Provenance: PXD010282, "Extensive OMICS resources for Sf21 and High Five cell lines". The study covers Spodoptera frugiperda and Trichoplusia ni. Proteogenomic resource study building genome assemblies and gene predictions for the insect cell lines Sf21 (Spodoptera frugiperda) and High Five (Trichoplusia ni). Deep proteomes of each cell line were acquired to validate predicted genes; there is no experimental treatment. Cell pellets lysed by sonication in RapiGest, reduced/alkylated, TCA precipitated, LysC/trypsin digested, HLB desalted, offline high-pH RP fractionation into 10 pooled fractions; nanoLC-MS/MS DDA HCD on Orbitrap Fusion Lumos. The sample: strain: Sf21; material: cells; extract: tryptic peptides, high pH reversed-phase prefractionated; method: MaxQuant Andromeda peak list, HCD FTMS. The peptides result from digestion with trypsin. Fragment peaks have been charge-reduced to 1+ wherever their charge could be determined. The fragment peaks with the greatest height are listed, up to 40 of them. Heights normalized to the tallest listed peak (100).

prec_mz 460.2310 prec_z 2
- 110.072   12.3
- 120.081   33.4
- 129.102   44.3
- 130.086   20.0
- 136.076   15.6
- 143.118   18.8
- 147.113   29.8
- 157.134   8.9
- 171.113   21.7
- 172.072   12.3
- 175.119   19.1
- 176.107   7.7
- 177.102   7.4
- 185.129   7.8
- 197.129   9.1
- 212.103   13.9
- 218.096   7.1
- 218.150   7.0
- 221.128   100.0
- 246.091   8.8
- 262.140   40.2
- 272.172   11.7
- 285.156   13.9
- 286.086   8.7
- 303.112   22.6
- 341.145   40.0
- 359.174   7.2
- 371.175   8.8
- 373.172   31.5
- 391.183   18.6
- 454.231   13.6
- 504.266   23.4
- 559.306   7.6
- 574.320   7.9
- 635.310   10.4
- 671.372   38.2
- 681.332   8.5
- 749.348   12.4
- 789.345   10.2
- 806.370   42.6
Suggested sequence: LGNMLEDK
Confidence in the match: near certain, 99%
Next best: none close
PTMs: none
Molecular formula: C38H66N10O14S
Monoisotopic mass: 918.4481 Da
Mass error: -0.7 ppm
Matched intensity: 47%
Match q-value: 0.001
Neutral mass: 918.447 Da
Order taken from the database: none
Fragment ions:
129.102 y1-H2O
130.086 y1-NH3
143.118 a2
147.113 y1
171.113 b2
262.140 y2
285.156 b3
303.112 internal GNM
359.174 internal NML
373.172 y3-H2O
391.183 y3
504.266 y4
635.310 y5
749.348 y6
789.345 y7-NH3
806.370 y7